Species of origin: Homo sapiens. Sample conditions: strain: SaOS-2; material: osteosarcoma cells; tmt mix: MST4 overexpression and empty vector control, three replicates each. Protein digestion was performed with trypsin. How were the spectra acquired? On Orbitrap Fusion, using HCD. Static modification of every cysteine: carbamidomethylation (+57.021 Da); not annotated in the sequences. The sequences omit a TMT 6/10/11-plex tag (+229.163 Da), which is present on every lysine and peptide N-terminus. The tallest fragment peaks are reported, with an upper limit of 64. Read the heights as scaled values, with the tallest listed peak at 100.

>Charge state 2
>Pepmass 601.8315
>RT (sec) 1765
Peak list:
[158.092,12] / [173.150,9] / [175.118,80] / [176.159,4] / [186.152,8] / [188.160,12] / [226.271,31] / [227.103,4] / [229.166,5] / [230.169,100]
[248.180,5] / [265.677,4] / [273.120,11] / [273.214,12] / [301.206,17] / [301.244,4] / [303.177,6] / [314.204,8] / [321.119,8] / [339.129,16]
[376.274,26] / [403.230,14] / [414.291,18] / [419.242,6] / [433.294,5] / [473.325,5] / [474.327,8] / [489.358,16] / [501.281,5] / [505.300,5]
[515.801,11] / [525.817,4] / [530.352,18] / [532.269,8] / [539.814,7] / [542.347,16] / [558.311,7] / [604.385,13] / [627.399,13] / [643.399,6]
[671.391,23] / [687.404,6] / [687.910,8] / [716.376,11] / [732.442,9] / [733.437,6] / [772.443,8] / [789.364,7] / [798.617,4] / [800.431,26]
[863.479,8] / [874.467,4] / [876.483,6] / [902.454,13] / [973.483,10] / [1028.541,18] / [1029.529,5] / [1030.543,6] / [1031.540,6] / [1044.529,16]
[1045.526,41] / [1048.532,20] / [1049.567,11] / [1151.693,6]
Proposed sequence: ALQEEIDR 99%
Explained intensity: 45%
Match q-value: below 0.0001
Protein: Lysine-rich nucleolar protein 1 (KNOP1, Q1ED39)
Location: 334-341
Protein's organism: Homo sapiens
Stretches of unproven order: I6-D7
What each peak is: 175.118 y1, 403.230 y3, 532.269 y4, 789.364 y6, 902.454 y7, 301.206 b1, 414.291 b2, 542.347 b3, 671.391 b4, 800.431 b5, 1028.541 b7, 158.092 y1-NH3, 273.120 y2-NH3, 273.214 a1, 643.399 a4, 230.169 tag ion